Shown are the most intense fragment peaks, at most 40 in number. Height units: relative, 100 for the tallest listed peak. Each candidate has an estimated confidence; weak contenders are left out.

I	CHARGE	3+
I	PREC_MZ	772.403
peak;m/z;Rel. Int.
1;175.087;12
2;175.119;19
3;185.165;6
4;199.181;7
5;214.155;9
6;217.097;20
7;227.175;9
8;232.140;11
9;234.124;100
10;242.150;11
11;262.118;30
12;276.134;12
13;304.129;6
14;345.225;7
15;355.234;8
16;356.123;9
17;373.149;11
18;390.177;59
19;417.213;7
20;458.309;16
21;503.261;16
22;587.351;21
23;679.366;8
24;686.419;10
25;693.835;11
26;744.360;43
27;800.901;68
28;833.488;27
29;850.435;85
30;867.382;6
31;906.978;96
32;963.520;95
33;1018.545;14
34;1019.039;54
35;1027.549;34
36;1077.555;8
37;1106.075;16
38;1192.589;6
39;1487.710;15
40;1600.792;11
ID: NFQLLVITH[Carbamidomethyl]DEDFVELLGR (90%)
Mods: carbamidomethylation on H9
Formula: C105H163N27O32
Calculated monoisotopic mass: 2314.1957 Da
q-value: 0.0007
Source protein: DNA repair protein RAD50 (RAD50, Q92878)
Residues: 1261-1279
Measured neutral mass: 2314.187 Da
Order not fixed by the main ion series: N1-F2, E11-D12
Annotation: 234.124 is a2 | 906.978 is y15++ | 963.520 is y16++ | 850.435 is y14++ | 800.901 is y13++ | 390.177 is b3 | 1019.039 is y17-NH3++ | 744.360 is y12++ | 1027.549 is y17++ | 262.118 is b2 | 833.488 is y7 | 587.351 is y5 | 175.119 is y1 | 458.309 is y4 | 503.261 is b4 | 1487.710 is y12 | 1018.545 is y17-H2O++ | 276.134 is int(FQ) | 242.150 is int(QL) | 1600.792 is y13 | 693.835 is y11++ | 232.140 is y2 | 373.149 is b3-NH3 | 686.419 is y6 | 214.155 is int(QL-CO) | 227.175 is int(LL) | 1077.555 is y9 | 355.234 is int(QLL) | 345.225 is y3 | 199.181 is int(LL-CO) | 1192.589 is y10

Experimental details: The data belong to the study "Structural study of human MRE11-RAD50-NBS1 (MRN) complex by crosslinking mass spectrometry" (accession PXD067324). Sample from Homo sapiens. Recorded for this sample: material: purified recombinant MRN complex with ATM and DNA; strain: Expi293F (expression host); treatment: BS3 crosslinking with 80 bp dsDNA, ATP and ATM; extract: in-gel trypsin digest. Digestion of the proteins employed trypsin. Run on Orbitrap Exploris 480. Peaks come from MaxQuant's processed lists, in which most multiply charged fragments are given as 1+.